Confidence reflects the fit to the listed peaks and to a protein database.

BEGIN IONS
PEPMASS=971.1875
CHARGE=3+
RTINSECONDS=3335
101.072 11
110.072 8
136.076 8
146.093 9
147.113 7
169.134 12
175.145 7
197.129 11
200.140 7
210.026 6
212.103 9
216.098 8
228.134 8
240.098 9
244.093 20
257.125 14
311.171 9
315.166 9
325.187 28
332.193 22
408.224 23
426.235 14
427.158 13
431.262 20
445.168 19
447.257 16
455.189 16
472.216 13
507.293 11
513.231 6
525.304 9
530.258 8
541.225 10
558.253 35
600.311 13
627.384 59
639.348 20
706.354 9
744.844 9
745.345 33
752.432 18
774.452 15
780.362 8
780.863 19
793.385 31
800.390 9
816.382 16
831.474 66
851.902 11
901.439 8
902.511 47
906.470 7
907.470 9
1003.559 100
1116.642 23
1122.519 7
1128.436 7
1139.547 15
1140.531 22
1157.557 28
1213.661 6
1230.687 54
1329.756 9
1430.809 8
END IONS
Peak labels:
101.072  Q immonium
147.113  y1
169.134  int(PV-CO)
197.129  int(PV)
200.140  int(NI-CO)
216.098  int(NE-CO)
228.134  int(NI)
244.093  int(NE)
315.166  y3-NH3
325.187  int(PVQ)
332.193  y3
426.235  int(PVQT)
431.262  y4
445.168  int(NESN)
455.189  b4-NH3
472.216  b4
525.304  int(PVQTV)
627.384  y6
639.348  int(PVQTVN)
774.452  y7
831.474  y8
902.511  y9
1003.559  y10
1116.642  y11
1139.547  b10-H2O
1140.531  b10-NH3
1157.557  b10
1213.661  y12-NH3
1230.687  y12
1329.756  y13
1430.809  y14
Proposed peptides: {"(+43.01)-NQ(+0.98)GKNESNIKPVQTVNITAGFPVVGQK": "tentative", "(+43.01)-N(+0.98)QGKNESNIKPVQTVNITAGFPVVGQK": "tentative", "N(+0.98)QGK(+43.01)NESNIKPVQTVNITAGFPVVGQK": "doubtful"}
The site of the modification is ambiguous.
Taxon: Homo sapiens; Measured neutral mass: 2910.541 Da

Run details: Species of origin: Homo sapiens. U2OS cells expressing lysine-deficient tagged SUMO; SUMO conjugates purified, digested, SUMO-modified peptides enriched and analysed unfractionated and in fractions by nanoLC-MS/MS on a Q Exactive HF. Sample details: strain: U2OS; material: cells; method: Q Exactive HF; fraction: F2. Dissociation method: HCD.